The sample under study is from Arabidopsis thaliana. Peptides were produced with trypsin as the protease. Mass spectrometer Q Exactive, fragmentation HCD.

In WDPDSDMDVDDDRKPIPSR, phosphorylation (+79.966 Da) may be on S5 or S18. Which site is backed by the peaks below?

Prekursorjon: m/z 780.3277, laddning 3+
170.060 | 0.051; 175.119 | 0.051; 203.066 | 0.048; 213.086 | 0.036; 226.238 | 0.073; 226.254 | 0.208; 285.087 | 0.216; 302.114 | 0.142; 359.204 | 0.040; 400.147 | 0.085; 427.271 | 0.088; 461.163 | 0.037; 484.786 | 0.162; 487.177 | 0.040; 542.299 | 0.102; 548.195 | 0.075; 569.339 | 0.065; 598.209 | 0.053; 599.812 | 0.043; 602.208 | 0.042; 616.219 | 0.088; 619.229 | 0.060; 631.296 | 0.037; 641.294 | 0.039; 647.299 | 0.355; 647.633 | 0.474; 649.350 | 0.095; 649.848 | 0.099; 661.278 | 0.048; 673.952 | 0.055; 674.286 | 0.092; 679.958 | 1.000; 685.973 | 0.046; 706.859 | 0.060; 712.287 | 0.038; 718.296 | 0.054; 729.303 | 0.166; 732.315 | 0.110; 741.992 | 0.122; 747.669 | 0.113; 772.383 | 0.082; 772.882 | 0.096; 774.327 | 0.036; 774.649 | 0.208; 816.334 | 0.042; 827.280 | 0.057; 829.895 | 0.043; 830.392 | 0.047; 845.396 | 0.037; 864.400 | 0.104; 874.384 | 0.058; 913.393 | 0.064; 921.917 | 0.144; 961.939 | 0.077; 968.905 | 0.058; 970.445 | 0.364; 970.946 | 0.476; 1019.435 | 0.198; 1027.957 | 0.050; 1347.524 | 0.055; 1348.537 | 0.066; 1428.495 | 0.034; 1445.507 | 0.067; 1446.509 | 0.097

Evidence: y_8++ at 484.786, y_9++ at 542.299 and y_11++ at 649.350. Fits S5. Does not fit S18. The residue carrying it is S5: WDPDS(ph)DMDVDDDRKPIPSR.

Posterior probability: 0.99
Ion assignments: 175.119 y_1+ | 302.114 b_2+ | 359.204 y_3+ | 427.271 y_7++ | 484.786 y_8++ | 542.299 y_9++ | 569.339 y_5+ | 599.812 y_10++ | 649.350 y_11++ | 649.848 y_11++ iso1 | 679.958 y_17+++ | 706.859 y_12++ | 718.296 y_18+++ | 747.669 precursor-H3PO4+++ | 772.383 y_13++ | 772.882 y_13++ iso1 | 774.327 precursor-H2O+++ | 774.649 precursor-NH3+++ | 829.895 y_14++ | 830.392 y_14++ iso1 | 864.400 y_15-H3PO4++ | 913.393 y_15++ | 921.917 y_16-H3PO4++ | 970.445 y_17-H3PO4++ | 970.946 y_17-H3PO4++ iso1 | 1019.435 y_17++ | 1027.957 y_18-H3PO4++